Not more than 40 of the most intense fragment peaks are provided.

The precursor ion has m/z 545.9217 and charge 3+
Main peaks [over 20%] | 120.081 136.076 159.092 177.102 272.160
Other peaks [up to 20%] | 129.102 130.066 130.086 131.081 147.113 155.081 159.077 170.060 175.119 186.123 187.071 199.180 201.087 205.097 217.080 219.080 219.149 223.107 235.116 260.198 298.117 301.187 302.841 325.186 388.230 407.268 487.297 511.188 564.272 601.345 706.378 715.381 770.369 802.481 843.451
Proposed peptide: GFSEGEWQNNVNVR
Chance of being right: 99%
Competing matches: none close
Matched intensity: 39% | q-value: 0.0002 | Source protein: Formate acetyltransferase (pflB, B4EV98) | Measured neutral mass: 1634.743 Da
Peak labels:
120.081  imm. F
177.102  a2
159.092  imm. W
175.119  y1
388.230  y3
715.381  y6
601.345  y5
205.097  b2
487.297  y4
843.451  y7

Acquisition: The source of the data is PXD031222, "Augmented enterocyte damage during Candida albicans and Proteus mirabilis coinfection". The study's record names Candida albicans and Proteus mirabilis HI4320. Conditions of this sample: strain: HI4320; medium: KBM cell culture medium; treatment: none (unconditioned medium); time: 5 h. Enzymatic digestion was performed using trypsin. MS instrument: Q Exactive HF.